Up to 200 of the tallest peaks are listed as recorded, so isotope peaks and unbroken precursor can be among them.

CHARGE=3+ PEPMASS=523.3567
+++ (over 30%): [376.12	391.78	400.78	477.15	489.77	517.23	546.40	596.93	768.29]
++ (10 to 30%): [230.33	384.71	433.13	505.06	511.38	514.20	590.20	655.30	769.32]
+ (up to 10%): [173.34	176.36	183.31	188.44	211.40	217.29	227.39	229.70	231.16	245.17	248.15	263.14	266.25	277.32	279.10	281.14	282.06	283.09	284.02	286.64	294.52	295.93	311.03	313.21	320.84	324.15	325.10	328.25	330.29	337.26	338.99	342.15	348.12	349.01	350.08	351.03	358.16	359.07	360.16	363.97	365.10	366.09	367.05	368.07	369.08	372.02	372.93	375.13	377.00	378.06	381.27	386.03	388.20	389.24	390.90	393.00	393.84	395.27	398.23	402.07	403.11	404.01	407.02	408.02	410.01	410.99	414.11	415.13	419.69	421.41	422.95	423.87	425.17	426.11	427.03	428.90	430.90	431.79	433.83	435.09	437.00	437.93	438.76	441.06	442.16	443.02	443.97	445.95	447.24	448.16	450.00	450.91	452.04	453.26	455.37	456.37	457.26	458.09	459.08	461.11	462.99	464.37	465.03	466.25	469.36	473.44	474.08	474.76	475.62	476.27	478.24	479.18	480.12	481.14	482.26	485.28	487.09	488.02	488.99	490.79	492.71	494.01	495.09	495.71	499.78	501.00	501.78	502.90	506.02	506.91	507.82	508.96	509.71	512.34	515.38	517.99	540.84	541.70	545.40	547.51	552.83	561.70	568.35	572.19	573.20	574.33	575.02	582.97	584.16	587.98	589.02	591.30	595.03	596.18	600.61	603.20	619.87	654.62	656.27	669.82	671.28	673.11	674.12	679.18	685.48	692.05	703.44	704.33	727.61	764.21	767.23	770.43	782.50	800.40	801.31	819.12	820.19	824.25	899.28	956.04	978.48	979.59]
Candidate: (tmt)-LLGAALPLLTK(tmt)
Estimated probability: 99%
Other contenders: -
Modifications: a TMT 6/10/11-plex tag on the N-terminus and a TMT 6/10/11-plex tag on K11
Explained intensity: 67%
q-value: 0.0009
Species: Homo sapiens
Precursor neutral mass: 1567.048 Da
Peak assignments: 376.12 (y1), 477.15 (y2), 590.20 (y3), 703.44 (y4), 800.40 (y5), 400.78 (y5++), 457.26 (y6++), 655.30 (b5), 768.29 (b6), 384.71 (b6++), 433.13 (b7++), 978.48 (b8), 489.77 (b8++), 546.40 (b9++), 596.93 (b10++), 391.78 (y5-H2O++), 485.28 (a3), 517.23 (p-H2O+++), 377.00 (y1 isotope), 478.24 (y2 isotope), 591.30 (y3 isotope), 656.27 (b5 isotope), 704.33 (y4 isotope), 769.32 (b6 isotope), 801.31 (y5 isotope), 979.59 (b8 isotope)

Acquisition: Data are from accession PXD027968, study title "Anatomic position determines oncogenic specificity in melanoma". Sample from Homo sapiens. The peptides result from digestion with trypsin. Acquisition: CID on Orbitrap Fusion Lumos. Fragment m/z values are accurate only to about 0.5.